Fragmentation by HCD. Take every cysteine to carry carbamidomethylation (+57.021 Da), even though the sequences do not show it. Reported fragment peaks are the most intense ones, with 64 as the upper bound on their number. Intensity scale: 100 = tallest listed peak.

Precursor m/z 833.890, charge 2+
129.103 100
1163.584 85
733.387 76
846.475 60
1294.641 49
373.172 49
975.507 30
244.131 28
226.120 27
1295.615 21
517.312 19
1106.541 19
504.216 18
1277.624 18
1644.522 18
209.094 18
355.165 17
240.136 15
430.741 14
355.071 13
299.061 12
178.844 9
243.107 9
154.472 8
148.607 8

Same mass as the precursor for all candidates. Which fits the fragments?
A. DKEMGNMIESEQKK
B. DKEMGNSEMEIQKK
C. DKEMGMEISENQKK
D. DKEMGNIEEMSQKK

Best fit: C
Matched b and y ions stand at 5 for A, 5 for B, 9 for C and 5 for D.

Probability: 90%
Fragment annotation:
517.312: y4
733.387: y6
846.475: y7
975.507: y8
1106.541: y9
1163.584: y10
1294.641: y11
244.131: b2
373.172: b3
504.216: b4
129.103: y1-H2O
226.120: b2-H2O
355.165: b3-H2O